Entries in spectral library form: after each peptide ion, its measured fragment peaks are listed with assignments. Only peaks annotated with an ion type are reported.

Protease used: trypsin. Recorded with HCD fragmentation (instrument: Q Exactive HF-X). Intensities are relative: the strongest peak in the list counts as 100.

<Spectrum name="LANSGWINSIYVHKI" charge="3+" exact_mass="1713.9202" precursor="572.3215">
<mz_values>110.073 136.077 157.136 159.094 173.131 174.089 185.131 186.090 201.125 202.085 237.139 244.111 259.108 260.200 266.164 299.174 315.171 331.144 397.261 400.204 445.187 496.331 528.299 601.314 612.287 628.359 629.314 659.396 665.380 708.899 765.912 772.482 783.426 801.436 859.516 955.544 973.558 1086.647</mz_values>
<intensity_values>39 17 100 43 11 11 64 11 8 32 7 20 18 37 35 8 8 21 62 10 15 19 16 7 12 9 9 46 8 10 7 15 6 9 18 9 47 30</intensity_values>
<annotation>"H immonium" "Y immonium" "a2" "W immonium" "internal-SI-CO" "internal-NS-CO" "b2" "internal-AN" "internal-SI" "internal-NS" "internal-VH" "internal-GW" "internal-NSG" "y2" "internal-HK" "b3" "internal-INS" "internal-SGW" "y3" "internal-YVH" "internal-NSGW" "y4" "internal-YVHK" "a6" "b6-NH3" "y10-NH3++" "b6" "y5" "y11++" "y12++" "y13++" "y6" "b14-H2O++" "y14++" "y7" "y8-H2O" "y8" "y9"</annotation>
</Spectrum>
Reliability: 0.99

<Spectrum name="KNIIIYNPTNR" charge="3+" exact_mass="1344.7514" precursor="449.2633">
<mz_values>136.077 175.121 244.137 390.213 469.321 487.268 582.403 601.314</mz_values>
<intensity_values>100 19 7 6 11 31 14 6</intensity_values>
<annotation>"Y immonium" "y1" "y4++" "y3" "b4" "y4" "b5" "y5"</annotation>
</Spectrum>
Reliability: 0.99

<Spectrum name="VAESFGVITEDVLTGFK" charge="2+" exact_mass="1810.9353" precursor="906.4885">
<mz_values>102.056 120.082 129.104 143.120 147.114 171.115 199.074 201.089 207.116 215.142 217.084 235.110 270.112 288.123 292.133 300.160 304.170 334.179 351.207 369.181 391.202 452.255 506.267 516.251 534.258 563.287 565.342 573.272 591.284 662.359 664.412 672.344 690.356 779.439 908.481 1009.532 1122.617 1221.686 1278.710 1425.776 1512.822</mz_values>
<intensity_values>4 8 8 21 8 50 5 14 5 8 6 7 8 11 7 22 6 4 15 11 13 26 9 6 6 7 17 11 15 6 14 8 12 12 18 71 100 21 75 19 15</intensity_values>
<annotation>"E immonium" "F immonium" "y1-H2O" "a2" "y1" "b2" "internal-ES-H2O" "internal-AE" "internal-SF-CO" "internal-IT" "internal-ES" "internal-SF" "internal-AES-H2O" "internal-AES" "internal-SFG" "b3" "internal-FGV" "y3-NH3" "y3" "b4-H2O" "internal-SFGV" "y4" "a5" "b5-H2O" "b5" "a6" "y5" "b6-H2O" "b6" "a7" "y6" "b7-H2O" "b7" "y7" "y8" "y9" "y10" "y11" "y12" "y13" "y14"</annotation>
</Spectrum>
Reliability: 0.99